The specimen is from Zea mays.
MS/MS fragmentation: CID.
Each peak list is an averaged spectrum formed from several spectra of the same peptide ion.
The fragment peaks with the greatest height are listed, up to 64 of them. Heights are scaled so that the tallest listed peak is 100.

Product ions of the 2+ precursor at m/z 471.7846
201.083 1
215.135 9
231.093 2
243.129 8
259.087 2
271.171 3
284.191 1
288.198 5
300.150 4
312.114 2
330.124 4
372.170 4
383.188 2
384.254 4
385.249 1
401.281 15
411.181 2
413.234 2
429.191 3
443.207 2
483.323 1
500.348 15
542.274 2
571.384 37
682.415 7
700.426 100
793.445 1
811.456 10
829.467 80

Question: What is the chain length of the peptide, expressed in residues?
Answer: 8 residues in total.

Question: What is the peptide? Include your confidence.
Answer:
  IEEAVLLR (99%)

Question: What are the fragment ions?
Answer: 201.083 = internal EA | 215.135 = a2 | 231.093 = internal EE-CO | 243.129 = b2 | 259.087 = internal EE | 271.171 = y2-NH3 | 284.191 = internal AVL | 288.198 = y2 | 300.150 = internal EAV | 312.114 = internal EEA-H2O | 330.124 = internal EEA | 372.170 = b3 | 384.254 = y3-NH3 | 401.281 = y3 | 413.234 = internal EAVL | 429.191 = internal EEAV | 443.207 = b4 | 483.323 = y4-NH3 | 500.348 = y4 | 542.274 = b5 | 571.384 = y5 | 682.415 = y6-H2O | 700.426 = y6 | 811.456 = y7-H2O | 829.467 = y7

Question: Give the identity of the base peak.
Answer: At m/z 700.426 the ion is y6, which denotes the last 6 residues (EAVLLR), charge 1+.

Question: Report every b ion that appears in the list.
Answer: b2, b3, b4 and b5.

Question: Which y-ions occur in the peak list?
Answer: y2, y3, y4, y5, y6 and y7.

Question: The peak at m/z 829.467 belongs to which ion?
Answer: m/z: 829.467 | Ion: y7 | Description: the last 7 residues (EEAVLLR), charge 1+